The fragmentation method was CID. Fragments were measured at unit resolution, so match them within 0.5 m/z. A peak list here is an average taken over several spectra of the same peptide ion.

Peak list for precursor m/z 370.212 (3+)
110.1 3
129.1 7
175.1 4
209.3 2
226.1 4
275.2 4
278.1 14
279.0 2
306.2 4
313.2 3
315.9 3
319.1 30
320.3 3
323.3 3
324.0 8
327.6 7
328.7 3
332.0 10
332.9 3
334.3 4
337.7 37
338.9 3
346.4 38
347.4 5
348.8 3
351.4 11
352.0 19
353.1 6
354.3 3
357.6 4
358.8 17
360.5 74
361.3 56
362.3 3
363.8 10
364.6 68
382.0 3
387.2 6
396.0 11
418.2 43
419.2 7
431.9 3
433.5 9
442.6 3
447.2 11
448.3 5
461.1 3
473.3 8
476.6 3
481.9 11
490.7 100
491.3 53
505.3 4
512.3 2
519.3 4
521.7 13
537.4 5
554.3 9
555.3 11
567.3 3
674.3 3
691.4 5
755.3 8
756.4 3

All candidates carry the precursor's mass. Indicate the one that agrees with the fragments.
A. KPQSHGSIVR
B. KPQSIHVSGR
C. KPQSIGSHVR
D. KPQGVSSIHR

Select B (KPQSIHVSGR). b and y ion matches: 10 for A, 16 for B, 12 for C and 7 for D.

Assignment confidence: 0.99
Annotated peaks: y9(2+) 490.7; y4 418.2; b6(2+) 346.4; y3 319.1; y5(2+) or b5(2+) 278.1; y9-18(2+) 481.9; y5 555.3; b7(2+) 396.0; b5 554.3; y7 755.3; y4 isotope 419.2; b6 691.4; b2 226.1; y1 175.1; imm. H 110.1; y7 isotope 756.4